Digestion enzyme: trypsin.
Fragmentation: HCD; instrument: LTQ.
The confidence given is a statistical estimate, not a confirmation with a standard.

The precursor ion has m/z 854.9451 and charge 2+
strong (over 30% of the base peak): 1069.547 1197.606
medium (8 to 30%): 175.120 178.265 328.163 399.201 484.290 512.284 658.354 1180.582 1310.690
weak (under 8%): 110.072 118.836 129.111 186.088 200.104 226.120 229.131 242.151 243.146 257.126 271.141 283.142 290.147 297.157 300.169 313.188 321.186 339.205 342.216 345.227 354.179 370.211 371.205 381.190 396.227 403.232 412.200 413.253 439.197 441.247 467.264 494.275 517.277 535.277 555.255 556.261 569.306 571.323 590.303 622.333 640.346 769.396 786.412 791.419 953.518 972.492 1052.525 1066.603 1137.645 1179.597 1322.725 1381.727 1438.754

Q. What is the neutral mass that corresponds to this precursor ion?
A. Neutral mass: 1707.876 Da; formula: (m/z − 1.00728) × 2.

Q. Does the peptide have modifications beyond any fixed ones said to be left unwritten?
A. Modifications to report: none.

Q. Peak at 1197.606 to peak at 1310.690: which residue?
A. The spacing of 113.084 matches leucine or isoleucine (L/I), whose residue mass is 113.084.

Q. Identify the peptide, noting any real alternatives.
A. AAGAGAIQPWQSPEAVR (confident)

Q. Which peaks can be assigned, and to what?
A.
y1 175.12
internal GAG 186.09
b3 200.10
internal QP 226.12
internal IQ 242.15
a4 243.15
internal AGAG 257.13
b4 271.14
a5 300.17
internal AIQ 313.19
b5 328.16
internal IQP 339.21
y3 345.23
internal GAIQ 370.21
a6 371.21
b6-18 381.19
b6 399.20
internal QPW 412.20
a7 484.29
b7-18 494.28
b7 512.28
y9^2 535.28
y5 571.32
y10-18^2 590.30
b8-18 622.33
b8 640.35
y6 658.35
y7 786.41
y8 972.49
y9-17 1052.53
y9 1069.55
y10-18 1179.60
y10-17 1180.58
y10 1197.61
y11 1310.69
y12 1381.73
y13 1438.75

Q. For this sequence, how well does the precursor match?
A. Theoretical m/z = 854.9419, thus error = +3.7 ppm.